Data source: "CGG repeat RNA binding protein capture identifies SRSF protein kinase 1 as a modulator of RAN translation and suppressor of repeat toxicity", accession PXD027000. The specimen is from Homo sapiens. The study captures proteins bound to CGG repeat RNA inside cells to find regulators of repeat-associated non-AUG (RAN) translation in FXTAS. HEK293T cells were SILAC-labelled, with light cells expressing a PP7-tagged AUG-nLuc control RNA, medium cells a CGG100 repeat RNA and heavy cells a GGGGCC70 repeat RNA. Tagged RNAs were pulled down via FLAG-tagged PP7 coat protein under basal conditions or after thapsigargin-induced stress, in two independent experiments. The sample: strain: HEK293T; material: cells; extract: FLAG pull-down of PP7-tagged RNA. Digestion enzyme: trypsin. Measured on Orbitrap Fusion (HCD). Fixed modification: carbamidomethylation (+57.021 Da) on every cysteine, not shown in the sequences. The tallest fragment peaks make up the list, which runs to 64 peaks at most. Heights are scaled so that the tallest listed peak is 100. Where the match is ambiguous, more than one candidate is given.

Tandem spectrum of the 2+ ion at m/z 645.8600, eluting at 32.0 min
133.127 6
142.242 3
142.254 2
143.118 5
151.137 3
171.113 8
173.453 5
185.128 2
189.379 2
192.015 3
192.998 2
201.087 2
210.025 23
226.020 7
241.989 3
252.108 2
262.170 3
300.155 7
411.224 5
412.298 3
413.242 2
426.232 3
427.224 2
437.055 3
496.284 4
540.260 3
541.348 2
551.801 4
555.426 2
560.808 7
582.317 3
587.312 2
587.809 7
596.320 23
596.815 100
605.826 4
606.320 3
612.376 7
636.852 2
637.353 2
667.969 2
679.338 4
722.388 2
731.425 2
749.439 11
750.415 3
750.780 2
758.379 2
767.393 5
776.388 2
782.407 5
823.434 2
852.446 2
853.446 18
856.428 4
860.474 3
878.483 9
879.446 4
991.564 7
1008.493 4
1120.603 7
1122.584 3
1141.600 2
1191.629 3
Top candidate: VAEIEHAEK(+4.03)EK(+4.03), 99%
Modifications: a SILAC label on K9 and a SILAC label on K11 | Elemental formula: C55H83[2H]8N15O20 | Theoretical neutral mass: 1289.7067 Da | Precursor mass error: -1.0 ppm | Protein: T-complex protein 1 subunit beta (CCT2, P78371) | Location: 264-274 | Protein's organism: Homo sapiens | Precursor neutral mass: 1289.705 Da | Stretches of unproven order: K9-E10
Annotation:
* 151.137 = y1 +K(+4.03)
* 412.298 = y3 +K(+4.03)E
* 541.348 = y4 +E
* 612.376 = y5 +A
* 749.439 = y6 +H
* 878.483 = y7 +E
* 991.564 = y8 +I
* 496.284 = y8²⁺
* 1120.603 = y9 +E
* 560.808 = y9²⁺
* 1191.629 = y10 +A
* 596.320 = y10²⁺
* 171.113 = b2 +VA
* 300.155 = b3 +E
* 413.242 = b4 +I
* 679.338 = b6 +EH
* 133.127 = y1-H2O
* 262.170 = y2-H2O
* 731.425 = y6-H2O
* 860.474 = y7-H2O
* 551.801 = y9-H2O²⁺
* 587.312 = y10-H2O²⁺
* 587.809 = y10-NH3²⁺
* 1122.584 = b10-H2O
* 143.118 = a2
* 636.852 = precursor-H2O²⁺
* 637.353 = precursor-NH3²⁺